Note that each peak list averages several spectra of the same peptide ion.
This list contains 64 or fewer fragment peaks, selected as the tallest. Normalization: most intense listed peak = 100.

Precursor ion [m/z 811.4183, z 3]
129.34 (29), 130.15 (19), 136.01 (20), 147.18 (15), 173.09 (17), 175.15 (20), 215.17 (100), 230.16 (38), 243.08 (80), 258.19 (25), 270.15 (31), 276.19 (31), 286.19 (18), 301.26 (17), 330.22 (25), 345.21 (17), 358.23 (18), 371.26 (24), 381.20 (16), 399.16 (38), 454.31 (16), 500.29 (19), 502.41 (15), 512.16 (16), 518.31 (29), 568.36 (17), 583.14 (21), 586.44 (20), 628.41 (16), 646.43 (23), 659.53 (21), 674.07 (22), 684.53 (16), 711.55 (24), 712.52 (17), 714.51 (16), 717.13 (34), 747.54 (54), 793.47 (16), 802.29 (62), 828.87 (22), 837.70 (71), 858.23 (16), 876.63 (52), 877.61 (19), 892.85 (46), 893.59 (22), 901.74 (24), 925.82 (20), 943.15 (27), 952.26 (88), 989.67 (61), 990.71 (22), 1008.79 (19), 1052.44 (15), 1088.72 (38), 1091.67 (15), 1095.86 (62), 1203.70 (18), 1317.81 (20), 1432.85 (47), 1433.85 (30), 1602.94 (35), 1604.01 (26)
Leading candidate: LESSITQAGIDNDVLETKLEEK
Match probability: 99%
Could also be: none in contention
PTMs: none | Molecular formula: C103H174N26O41 | Theoretical neutral mass: 2431.2330 Da | Backbone bonds with an ion: 18 of 21
Interpreted peaks:
147.18	y1
276.19	y2
518.31	y4
646.43	y5
747.54	y6
876.63	y7
989.67	y8
1088.72	y9
1203.70	y10
1317.81	y11
659.53	y11²⁺
1432.85	y12
717.13	y12²⁺
1602.94	y14
802.29	y14²⁺
837.70	y15²⁺
901.74	y16²⁺
952.26	y17²⁺
1008.79	y18²⁺
1052.44	y19²⁺
1095.86	y20²⁺
243.08	b2
330.22	b3
258.19	y2-H2O
500.29	y4-H2O
628.41	y5-H2O
943.15	y17-H2O²⁺
215.17	a2
502.41	a5
877.61	y7+i
990.71	y8+i
1433.85	y12+i
1604.01	y14+i

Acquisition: The material is from Zea mays. Acquired with HCD fragmentation. MS2 resolution: low (0.5 m/z tolerance).